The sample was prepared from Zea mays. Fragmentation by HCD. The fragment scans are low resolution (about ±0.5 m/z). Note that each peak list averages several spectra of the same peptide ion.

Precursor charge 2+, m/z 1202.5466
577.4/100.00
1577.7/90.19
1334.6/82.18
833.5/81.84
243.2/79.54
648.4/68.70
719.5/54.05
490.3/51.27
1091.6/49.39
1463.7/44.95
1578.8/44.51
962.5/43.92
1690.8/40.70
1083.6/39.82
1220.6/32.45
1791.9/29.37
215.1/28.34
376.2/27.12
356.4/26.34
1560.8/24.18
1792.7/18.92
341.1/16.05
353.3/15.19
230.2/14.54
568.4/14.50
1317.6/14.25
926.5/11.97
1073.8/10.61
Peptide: LELEQTLNENEEENAASNSGGR (99%)
Calculated monoisotopic mass: 2403.0786 Da | Explained intensity: 89% | Order not fixed by the main ion series: L1-E2, E4-Q5, S19-R22
Fragment annotation: 215.1 [a_2 or y_2-NH3] | 243.2 [b_2] | 356.4 [b_3] | 376.2 [y_4] | 490.3 [y_5] | 577.4 [y_6] | 648.4 [y_7] | 719.5 [y_8] | 833.5 [y_9] | 962.5 [y_10] | 1091.6 [y_11] | 1220.6 [y_12] | 1317.6 [y_13-NH3] | 1334.6 [y_13] | 1463.7 [y_14] | 1560.8 [y_15-NH3] | 1577.7 [y_15] | 1578.8 [y_15 iso1] | 1690.8 [y_16] | 1791.9 [y_17] | 1792.7 [y_17 iso1]